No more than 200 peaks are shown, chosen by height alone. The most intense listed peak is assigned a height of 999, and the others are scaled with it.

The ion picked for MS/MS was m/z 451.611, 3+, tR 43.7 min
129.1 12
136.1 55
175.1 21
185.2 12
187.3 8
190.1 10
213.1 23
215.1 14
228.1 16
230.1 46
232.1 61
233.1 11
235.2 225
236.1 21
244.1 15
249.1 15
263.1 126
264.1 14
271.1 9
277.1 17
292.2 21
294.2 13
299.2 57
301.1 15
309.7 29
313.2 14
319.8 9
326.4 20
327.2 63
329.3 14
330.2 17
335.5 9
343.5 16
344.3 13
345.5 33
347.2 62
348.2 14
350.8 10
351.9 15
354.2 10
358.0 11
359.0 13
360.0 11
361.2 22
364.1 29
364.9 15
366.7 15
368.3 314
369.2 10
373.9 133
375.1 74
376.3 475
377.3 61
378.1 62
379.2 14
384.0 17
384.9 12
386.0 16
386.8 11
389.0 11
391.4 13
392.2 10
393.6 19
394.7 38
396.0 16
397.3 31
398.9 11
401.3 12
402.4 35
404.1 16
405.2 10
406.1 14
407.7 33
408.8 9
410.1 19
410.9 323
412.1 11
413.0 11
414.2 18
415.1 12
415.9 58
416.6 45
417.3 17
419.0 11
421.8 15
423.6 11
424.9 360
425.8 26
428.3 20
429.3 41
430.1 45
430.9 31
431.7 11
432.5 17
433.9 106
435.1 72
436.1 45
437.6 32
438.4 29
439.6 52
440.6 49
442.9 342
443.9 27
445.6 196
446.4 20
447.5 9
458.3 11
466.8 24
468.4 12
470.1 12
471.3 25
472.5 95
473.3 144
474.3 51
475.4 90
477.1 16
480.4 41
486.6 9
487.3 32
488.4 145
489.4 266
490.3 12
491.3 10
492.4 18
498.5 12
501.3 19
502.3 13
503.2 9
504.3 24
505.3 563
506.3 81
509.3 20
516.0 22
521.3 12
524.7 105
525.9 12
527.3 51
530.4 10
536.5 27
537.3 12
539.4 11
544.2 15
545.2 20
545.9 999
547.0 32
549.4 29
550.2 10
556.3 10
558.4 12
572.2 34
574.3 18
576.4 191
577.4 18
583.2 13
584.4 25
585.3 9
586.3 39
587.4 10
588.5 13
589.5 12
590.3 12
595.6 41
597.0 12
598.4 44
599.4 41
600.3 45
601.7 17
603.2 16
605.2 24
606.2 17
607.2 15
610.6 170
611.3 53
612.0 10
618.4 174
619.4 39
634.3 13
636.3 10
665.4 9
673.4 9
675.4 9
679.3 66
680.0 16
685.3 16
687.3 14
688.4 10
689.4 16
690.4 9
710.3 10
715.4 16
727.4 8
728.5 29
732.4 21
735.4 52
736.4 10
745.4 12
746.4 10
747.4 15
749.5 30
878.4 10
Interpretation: YVDK(tmt)LEK(tmt)
Estimated probability: 0.99
Chemical formula: C57[13C]8H107N11[15N]2O17
Calculated mass: 1351.8117 Da
Explained intensity: 44%
Backbone bonds with an ion: 5 of 6
Observed mass: 1351.811 Da
Identified fragments: 235.2 = a2, 263.1 = b2, 368.3 = b4^2+, 376.3 = y1, 377.3 = y1 isotope, 378.1 = b3, 379.2 = b3 isotope, 424.9 = b5^2+, 445.6 = p-H2O^3+, 488.4 = y4^2+, 489.4 = b6^2+, 505.3 = y2, 506.3 = y2 isotope, 545.9 = y5^2+, 618.4 = y3, 619.4 = y3 isotope, 735.4 = b4, 736.4 = b4 isotope

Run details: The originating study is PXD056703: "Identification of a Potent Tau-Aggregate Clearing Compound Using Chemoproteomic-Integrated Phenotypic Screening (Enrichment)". organism=Homo sapiens. Digestion protease: trypsin. Note that the data were acquired on Orbitrap Fusion Lumos with CID fragmentation. Fragments were measured at unit resolution, so match them within 0.5 m/z.